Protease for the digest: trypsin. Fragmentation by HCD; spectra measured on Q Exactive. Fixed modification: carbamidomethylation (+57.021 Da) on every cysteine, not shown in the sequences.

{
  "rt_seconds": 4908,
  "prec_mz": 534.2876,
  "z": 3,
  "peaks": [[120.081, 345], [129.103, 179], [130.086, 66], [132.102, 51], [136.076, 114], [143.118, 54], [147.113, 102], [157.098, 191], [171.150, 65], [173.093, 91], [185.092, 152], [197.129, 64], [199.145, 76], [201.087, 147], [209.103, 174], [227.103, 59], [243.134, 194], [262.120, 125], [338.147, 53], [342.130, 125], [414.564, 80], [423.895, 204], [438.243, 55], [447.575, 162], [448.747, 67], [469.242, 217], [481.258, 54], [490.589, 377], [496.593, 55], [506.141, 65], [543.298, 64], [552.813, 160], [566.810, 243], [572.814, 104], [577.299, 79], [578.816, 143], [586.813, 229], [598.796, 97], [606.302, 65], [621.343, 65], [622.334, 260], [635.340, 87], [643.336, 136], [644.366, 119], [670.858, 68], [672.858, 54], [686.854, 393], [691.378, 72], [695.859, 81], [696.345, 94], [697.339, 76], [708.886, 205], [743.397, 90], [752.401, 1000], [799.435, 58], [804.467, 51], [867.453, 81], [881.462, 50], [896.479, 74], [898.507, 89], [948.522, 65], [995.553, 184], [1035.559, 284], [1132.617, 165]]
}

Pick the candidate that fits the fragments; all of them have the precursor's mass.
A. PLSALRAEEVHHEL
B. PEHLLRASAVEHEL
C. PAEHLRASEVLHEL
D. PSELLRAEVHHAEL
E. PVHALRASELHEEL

Option D. In terms of matched b and y ions, the counts are 4 for A, 5 for B, 3 for C, 14 for D and 5 for E.

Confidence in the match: very high, 99%
Ion assignments: y1+ (132.102) | a2+ (157.098) | b2+ (185.092) | y2-H2O+ (243.134) | int. HAE (338.147) | b8++ (448.747) | y4+ (469.242) | b10++ (566.810) | y10-H2O++ (578.816) | y5+ (606.302) | b11++ (635.340) | y11++ (644.366) | b12++ (670.858) | y12++ (708.886) | y13-H2O++ (743.397) | y13++ (752.401) | b8+ (896.479) | b9+ (995.553) | b10+ (1132.617)